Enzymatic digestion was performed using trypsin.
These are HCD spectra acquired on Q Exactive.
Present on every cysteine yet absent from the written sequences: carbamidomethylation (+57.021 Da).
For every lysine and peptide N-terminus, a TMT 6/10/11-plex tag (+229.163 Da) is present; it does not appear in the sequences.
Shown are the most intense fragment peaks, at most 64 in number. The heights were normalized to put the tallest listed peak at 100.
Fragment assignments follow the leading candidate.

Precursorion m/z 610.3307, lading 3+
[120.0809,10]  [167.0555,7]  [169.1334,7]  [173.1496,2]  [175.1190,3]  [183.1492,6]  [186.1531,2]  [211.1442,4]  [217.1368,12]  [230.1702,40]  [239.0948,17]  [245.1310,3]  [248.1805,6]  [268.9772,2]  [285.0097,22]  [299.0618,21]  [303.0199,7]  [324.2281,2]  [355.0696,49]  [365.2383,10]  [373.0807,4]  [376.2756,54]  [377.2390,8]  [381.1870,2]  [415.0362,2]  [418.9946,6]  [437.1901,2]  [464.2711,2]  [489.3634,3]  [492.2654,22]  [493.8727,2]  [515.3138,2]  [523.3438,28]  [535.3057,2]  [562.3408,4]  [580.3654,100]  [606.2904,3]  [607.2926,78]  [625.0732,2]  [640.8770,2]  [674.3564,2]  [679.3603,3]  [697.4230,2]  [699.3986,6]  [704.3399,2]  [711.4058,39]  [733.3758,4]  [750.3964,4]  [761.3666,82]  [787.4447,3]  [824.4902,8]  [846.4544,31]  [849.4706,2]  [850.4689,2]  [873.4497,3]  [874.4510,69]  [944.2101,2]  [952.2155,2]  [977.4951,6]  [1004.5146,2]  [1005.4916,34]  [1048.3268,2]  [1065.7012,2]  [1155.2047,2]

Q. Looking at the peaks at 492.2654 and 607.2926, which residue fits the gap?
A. Peak-to-peak difference 115.0272; matches aspartate (D), residue mass 115.0269.

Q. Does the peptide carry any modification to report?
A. No, none to report.

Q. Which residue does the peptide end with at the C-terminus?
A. K = lysine.

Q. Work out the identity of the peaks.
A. 120.0809 [imm F] | 217.1368 [internal LM-28] | 230.1702 [tag ion] | 245.1310 [internal LM] | 376.2756 [y_1] | 377.2390 [b_1] | 464.2711 [a_2] | 492.2654 [b_2] | 523.3438 [y_2] | 580.3654 [y_3] | 607.2926 [b_3] | 704.3399 [b_4] | 711.4058 [y_4] | 733.3758 [a_5] | 761.3666 [b_5] | 824.4902 [y_5] | 846.4544 [a_6] | 874.4510 [b_6] | 977.4951 [a_7] | 1005.4916 [b_7]

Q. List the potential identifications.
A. FDDPGLMLMGFK
Est. probability: 0.99
Next best: nothing close

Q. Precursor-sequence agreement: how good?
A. Calculated m/z 610.3296 implies an error of +1.8 ppm.

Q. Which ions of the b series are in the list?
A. b1, b2, b3, b4, b5, b6 and b7.